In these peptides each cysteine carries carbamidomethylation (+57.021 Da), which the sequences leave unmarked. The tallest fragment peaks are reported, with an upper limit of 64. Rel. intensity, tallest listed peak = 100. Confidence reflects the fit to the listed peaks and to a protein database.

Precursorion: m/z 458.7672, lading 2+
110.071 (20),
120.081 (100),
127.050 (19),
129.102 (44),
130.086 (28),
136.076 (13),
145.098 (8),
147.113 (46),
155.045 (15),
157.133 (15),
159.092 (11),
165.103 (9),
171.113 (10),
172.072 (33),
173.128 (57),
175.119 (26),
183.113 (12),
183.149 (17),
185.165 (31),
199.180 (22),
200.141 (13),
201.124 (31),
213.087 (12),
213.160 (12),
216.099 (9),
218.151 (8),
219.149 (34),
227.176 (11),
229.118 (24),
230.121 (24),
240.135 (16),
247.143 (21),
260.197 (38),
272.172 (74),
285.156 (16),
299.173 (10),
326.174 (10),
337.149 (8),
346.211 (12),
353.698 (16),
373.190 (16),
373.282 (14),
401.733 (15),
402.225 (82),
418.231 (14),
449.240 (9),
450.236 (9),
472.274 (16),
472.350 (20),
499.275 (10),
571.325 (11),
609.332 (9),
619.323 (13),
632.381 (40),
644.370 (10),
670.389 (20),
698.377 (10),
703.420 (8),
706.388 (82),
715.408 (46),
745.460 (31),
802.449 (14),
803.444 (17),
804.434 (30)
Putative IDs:
  GNLCVILK, probability 99%
PTMs: only the fixed ones; Calculated monoisotopic mass: 915.5212 Da; Precursor mass error: -1.4 ppm; Intensity explained: 22%; Measured neutral mass: 915.520 Da; Residues whose order the peaks leave open: G1-N2
What each peak is:
110.071 (20) [?],
120.081 (100) [?],
127.050 (19) [?],
129.102 (44) [y1-H2O],
130.086 (28) [y1-NH3],
136.076 (13) [?],
145.098 (8) [?],
147.113 (46) [y1],
155.045 (15) [b2-NH3],
157.133 (15) [?],
159.092 (11) [?],
165.103 (9) [?],
171.113 (10) [?],
172.072 (33) [b2],
173.128 (57) [?],
175.119 (26) [?],
183.113 (12) [?],
183.149 (17) [?],
185.165 (31) [?],
199.180 (22) [?],
200.141 (13) [?],
201.124 (31) [?],
213.087 (12) [?],
213.160 (12) [?],
216.099 (9) [?],
218.151 (8) [?],
219.149 (34) [?],
227.176 (11) [?],
229.118 (24) [?],
230.121 (24) [?],
240.135 (16) [?],
247.143 (21) [?],
260.197 (38) [y2],
272.172 (74) [?],
285.156 (16) [b3],
299.173 (10) [?],
326.174 (10) [?],
337.149 (8) [?],
346.211 (12) [?],
353.698 (16) [?],
373.190 (16) [?],
373.282 (14) [y3],
401.733 (15) [?],
402.225 (82) [?],
418.231 (14) [?],
449.240 (9) [?],
450.236 (9) [?],
472.274 (16) [?],
472.350 (20) [y4],
499.275 (10) [?],
571.325 (11) [?],
609.332 (9) [?],
619.323 (13) [?],
632.381 (40) [y5],
644.370 (10) [?],
670.389 (20) [?],
698.377 (10) [?],
703.420 (8) [?],
706.388 (82) [?],
715.408 (46) [?],
745.460 (31) [y6],
802.449 (14) [?],
803.444 (17) [?],
804.434 (30) [?]

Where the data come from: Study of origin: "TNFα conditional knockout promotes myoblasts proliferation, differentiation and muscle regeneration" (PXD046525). Organism: Mus musculus. The sample: material: primary myoblasts; genotype: floxed control (Tnf flox); time: 2 days differentiation; extract: cytoplasmic protein fraction. The digest was prepared with trypsin. The peptide ions were fragmented by HCD; the mass spectrometer was Orbitrap Exploris 480.